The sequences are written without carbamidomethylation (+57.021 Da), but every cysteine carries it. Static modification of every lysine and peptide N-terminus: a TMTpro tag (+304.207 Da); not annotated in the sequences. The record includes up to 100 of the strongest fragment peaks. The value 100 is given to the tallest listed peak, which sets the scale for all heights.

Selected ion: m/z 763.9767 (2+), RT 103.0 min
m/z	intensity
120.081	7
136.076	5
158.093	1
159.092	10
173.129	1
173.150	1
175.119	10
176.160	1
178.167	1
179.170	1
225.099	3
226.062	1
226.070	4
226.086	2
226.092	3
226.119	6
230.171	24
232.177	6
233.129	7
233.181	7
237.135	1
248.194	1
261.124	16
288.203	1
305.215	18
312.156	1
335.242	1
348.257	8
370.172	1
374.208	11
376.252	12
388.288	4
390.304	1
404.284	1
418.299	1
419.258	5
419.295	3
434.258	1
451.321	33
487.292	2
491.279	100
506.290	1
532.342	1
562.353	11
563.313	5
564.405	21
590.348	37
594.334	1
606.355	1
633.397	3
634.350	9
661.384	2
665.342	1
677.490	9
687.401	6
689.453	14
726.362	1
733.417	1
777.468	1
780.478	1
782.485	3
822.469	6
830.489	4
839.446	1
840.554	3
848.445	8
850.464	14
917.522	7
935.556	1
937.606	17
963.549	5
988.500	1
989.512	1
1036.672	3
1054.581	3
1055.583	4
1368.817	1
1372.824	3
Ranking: {"ADVPYILK": 0.99}
Mods: only the fixed ones
Calculated monoisotopic mass: 1525.9365 Da
Explained intensity: 64%
Backbone bonds with an ion: 7 of 7
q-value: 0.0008
Source protein: Citron rho-interacting kinase (Cit, E9PSL7)
Organism: Rattus norvegicus
Observed mass: 1525.939 Da
Order taken from the database: none
Peak labels:
y1 451.321
y2 564.405
y3 677.490
y4 840.554
y5 937.606
y6 1036.672
b1 376.252
b2 491.279
b3 590.348
b4 687.401
b5 850.464
b6 963.549
a1 348.257
a3 562.353
a5 822.469
a6 935.556
int. PY-CO 233.129
int. PY 261.124
int. DVP 312.156
int. PYI 374.208
int. PYIL 487.292
Y immonium 136.076
tag ion 305.215

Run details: Material from Rattus norvegicus was analysed. Experimental condition: material: whole brain. Digestion of the proteins employed trypsin. Precursors were fragmented using HCD; instrument: Orbitrap Fusion.